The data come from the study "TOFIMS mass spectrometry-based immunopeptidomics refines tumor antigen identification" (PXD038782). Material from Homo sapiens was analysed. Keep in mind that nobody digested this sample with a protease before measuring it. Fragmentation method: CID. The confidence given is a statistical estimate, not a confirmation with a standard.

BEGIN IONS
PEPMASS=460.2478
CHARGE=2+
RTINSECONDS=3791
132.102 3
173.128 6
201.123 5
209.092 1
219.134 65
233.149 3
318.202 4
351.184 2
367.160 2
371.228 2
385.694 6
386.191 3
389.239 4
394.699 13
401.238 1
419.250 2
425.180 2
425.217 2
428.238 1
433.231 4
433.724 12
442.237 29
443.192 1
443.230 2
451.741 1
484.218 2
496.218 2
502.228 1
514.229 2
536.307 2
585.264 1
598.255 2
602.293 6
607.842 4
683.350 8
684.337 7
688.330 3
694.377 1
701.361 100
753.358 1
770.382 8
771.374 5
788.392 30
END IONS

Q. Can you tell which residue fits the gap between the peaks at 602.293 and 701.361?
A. Measured gap 99.068 versus residue mass 99.068: a match to valine (V).

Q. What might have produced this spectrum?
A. QPASFAVSL - 99%

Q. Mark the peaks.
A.
- b(7), 701.361
- y(2), 219.134
- b(8), 788.392
- b(8)-H2O, 770.382
- b(7)-H2O, 683.350
- b(7)-NH3, 684.337
- b(6), 602.293
- y(2)-H2O, 201.123
- b(8)-NH3, 771.374
- y(3), 318.202
- y(4), 389.239
- y(1), 132.102
- b(5)-NH3, 514.229
- b(4)-NH3, 367.160
- y(5), 536.307
- y(4)-H2O, 371.228
- b(2)-NH3, 209.092
- b(6)-NH3, 585.264
- y(7), 694.377

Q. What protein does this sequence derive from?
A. Filamin-A (FLNA, P21333), residues 2349 to 2357.